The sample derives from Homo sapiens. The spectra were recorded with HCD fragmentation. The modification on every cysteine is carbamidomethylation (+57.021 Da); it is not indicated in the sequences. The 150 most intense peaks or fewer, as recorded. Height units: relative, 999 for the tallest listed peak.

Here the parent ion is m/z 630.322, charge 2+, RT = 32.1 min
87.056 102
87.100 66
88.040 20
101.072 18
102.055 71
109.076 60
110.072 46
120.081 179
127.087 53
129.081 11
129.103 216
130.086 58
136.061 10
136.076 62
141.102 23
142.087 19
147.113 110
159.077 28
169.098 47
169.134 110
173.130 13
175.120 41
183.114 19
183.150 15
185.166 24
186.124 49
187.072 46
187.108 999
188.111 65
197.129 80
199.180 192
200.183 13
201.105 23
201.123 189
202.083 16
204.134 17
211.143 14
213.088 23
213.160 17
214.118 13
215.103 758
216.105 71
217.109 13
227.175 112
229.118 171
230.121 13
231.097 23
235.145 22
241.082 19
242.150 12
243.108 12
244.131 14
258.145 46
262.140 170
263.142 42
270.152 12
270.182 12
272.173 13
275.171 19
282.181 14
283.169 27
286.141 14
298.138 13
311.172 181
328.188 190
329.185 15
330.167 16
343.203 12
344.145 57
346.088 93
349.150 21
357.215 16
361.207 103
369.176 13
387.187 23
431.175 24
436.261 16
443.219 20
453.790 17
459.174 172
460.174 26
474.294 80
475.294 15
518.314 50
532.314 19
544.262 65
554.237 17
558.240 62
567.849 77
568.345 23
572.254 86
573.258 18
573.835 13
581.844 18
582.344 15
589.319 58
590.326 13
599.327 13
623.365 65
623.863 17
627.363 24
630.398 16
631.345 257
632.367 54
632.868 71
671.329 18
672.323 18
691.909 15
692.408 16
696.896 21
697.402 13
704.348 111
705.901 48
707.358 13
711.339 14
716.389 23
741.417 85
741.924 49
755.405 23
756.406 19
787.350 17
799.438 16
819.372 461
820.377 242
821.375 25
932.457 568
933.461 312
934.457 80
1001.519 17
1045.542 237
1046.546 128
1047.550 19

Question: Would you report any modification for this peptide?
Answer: No reportable modification.

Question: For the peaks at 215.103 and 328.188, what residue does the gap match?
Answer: Gap of 113.085 observed, consistent with residue mass 113.084 for leucine or isoleucine (L/I).

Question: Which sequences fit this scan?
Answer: DVILDDDLVDK
Estimated confidence: secure

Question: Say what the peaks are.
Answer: 147.113 -> y1, 262.140 -> y2, 361.207 -> y3, 474.294 -> y4, 589.319 -> y5, 704.348 -> y6, 819.372 -> y7, 932.457 -> y8, 1045.542 -> y9, 215.103 -> b2, 328.188 -> b3, 671.329 -> b6, 129.103 -> y1-H2O, 130.086 -> y1-NH3, 244.131 -> y2-H2O, 88.040 -> a1, 187.108 -> a2, 185.166 -> int VI-CO, 199.180 -> int IL-CO, 201.123 -> int LD-CO, 213.160 -> int VI, 227.175 -> int IL, 229.118 -> int LD, 344.145 -> int LDD, 346.088 -> int DDD, 459.174 -> int LDDD, 188.111 -> a2 iso1, 200.183 -> int IL-CO iso1, 216.105 -> b2 iso1, 217.109 -> b2 iso2, 230.121 -> int LD iso1, 263.142 -> y2 iso1, 460.174 -> int LDDD iso1, 475.294 -> y4 iso1, 590.326 -> y5 iso1, 820.377 -> y7 iso1, 821.375 -> y7 iso2, 933.461 -> y8 iso1, 934.457 -> y8 iso2, 1046.546 -> y9 iso1, 1047.550 -> y9 iso2

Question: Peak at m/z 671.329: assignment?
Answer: m/z 671.329 is identified as b6, representing the first 6 residues (DVILDD), charge 1+.

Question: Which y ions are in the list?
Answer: y1, y2, y3, y4, y5, y6, y7, y8 and y9.